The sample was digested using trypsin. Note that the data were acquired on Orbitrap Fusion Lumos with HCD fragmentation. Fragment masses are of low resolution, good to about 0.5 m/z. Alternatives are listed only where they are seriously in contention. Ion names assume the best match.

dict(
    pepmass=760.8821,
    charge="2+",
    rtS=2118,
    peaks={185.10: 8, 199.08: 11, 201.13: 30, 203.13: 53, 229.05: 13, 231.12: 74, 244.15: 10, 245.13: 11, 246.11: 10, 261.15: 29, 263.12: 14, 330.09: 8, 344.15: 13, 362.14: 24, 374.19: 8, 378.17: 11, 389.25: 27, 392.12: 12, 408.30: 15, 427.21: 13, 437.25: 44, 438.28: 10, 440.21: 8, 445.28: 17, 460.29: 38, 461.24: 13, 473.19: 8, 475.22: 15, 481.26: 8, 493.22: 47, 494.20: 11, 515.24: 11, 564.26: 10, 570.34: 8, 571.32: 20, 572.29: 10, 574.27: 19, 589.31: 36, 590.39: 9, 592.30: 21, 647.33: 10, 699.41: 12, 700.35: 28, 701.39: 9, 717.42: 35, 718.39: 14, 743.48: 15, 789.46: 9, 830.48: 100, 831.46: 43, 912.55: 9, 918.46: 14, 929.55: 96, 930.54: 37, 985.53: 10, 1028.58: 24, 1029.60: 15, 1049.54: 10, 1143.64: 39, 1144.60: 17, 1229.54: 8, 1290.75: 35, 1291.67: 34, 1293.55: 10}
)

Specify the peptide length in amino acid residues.
A total of 14 residues.

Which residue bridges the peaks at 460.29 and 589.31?
Subtraction gives 129.02, which matches the residue mass of glutamate (E) (129.04).

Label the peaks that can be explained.
203.13: a2+, 231.12: b2+, 244.15: y2-NH3+, 261.15: y2+, 378.17: b3+, 389.25: y4+, 460.29: y5+, 461.24: y5+ 13C, 475.22: b4-H2O+, 493.22: b4+, 494.20: b4+ 13C, 564.26: a5+, 571.32: y6-H2O+, 574.27: b5-H2O+, 589.31: y6+, 590.39: y6+ 13C, 592.30: b5+, 699.41: y7-H2O+, 700.35: y7-NH3+, 701.39: y7-NH3+ 13C, 717.42: y7+, 718.39: y7+ 13C, 830.48: y8+, 831.46: y8+ 13C, 912.55: y9-NH3+, 929.55: y9+, 930.54: y9+ 13C, 1028.58: y10+, 1029.60: y10+ 13C, 1143.64: y11+, 1144.60: y11+ 13C, 1290.75: y12+, 1291.67: y12+ 13C

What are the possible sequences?
TEFDVVLQEAGANK
How sure: 99%

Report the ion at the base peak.
The ion at m/z 830.48 is y8+, corresponding to the last 8 residues (LQEAGANK), charge 1+.

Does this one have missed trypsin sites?
None present.